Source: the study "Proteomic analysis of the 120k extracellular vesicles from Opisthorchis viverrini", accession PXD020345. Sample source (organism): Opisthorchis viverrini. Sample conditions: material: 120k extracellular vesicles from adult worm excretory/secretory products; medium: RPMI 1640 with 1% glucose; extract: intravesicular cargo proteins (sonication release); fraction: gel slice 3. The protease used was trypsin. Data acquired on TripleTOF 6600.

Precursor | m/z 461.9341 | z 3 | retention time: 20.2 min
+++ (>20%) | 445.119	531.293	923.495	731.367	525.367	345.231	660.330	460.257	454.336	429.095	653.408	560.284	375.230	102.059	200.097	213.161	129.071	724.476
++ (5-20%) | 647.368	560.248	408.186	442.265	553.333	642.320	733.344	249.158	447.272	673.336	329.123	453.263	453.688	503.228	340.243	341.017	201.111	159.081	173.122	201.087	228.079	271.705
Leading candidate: KVLIAQAEADGIR, probability 0.99
Modifications: none; Formula: C60H106N18O19; Monoisotopic mass: 1382.7882 Da; Mass error: -5.6 ppm; Bonds covered: 7 of 12; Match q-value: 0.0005; Source protein: Band 7 domain-containing protein (T265_06057, A0A074ZTR6); Neutral mass: 1382.780 Da; Residues the ladder does not order: K1-I4, G11-R13
Labelled peaks:
173.122,y3++
345.231,y3
454.336,b4
460.257,y4
525.367,b5
531.293,y5
642.320,y6-H2O
660.330,y6
724.476,b7
731.367,y7